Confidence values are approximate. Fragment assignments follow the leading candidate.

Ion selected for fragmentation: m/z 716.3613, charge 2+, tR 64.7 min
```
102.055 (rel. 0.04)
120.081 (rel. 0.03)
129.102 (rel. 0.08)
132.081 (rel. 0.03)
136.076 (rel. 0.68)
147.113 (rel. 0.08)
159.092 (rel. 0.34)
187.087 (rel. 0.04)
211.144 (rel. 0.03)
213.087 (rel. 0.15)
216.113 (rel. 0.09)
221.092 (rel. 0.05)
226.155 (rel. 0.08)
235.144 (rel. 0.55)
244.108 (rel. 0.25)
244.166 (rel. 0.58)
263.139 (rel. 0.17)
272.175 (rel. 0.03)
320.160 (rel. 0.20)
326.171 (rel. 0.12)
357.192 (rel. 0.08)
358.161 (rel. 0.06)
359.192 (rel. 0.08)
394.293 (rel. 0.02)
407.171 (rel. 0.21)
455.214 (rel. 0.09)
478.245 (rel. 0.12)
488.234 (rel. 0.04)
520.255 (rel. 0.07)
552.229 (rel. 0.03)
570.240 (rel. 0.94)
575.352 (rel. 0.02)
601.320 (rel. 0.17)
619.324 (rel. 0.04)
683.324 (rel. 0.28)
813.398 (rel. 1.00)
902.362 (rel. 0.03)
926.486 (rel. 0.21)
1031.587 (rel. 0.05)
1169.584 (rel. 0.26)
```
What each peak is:
y1 147.113
y2 244.166
y3 359.192
y4 488.234
y5 601.320
y7 813.398
y8 926.486
y10 1169.584
b2 263.139
b3 320.160
b5 619.324
y1-H2O 129.102
y2-H2O 226.155
a2 235.144
internal LP 211.144
internal PD 213.087
internal GW-CO 216.113
internal YG 221.092
internal GW 244.108
internal LPD 326.171
internal GWL 357.192
internal DLE 358.161
internal YGW 407.171
internal PDLE 455.214
internal YGWL 520.255
internal PDLED 570.240
E immonium 102.055
Y immonium 136.076
W immonium 159.092
Interpretation: VYGWLPDLEDPK, probability 99%
Modified residues: none
Chemical formula: C68H98N14O20
Theoretical neutral mass: 1430.7082 Da
Share of listed intensity explained: 91%
Cleavages seen: 9 of 11
Protein: Sodium/potassium-transporting ATPase subunit beta (A0A5K4FAC5)
Residues: 174-185
Neutral mass: 1430.708 Da
Stretches of unproven order: V1-Y2, P6-D7

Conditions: The sample originates from Schistosoma mansoni. Sample conditions: material: esophageal fragment; time: adult, 45 days after mouse infection. enzyme=trypsin.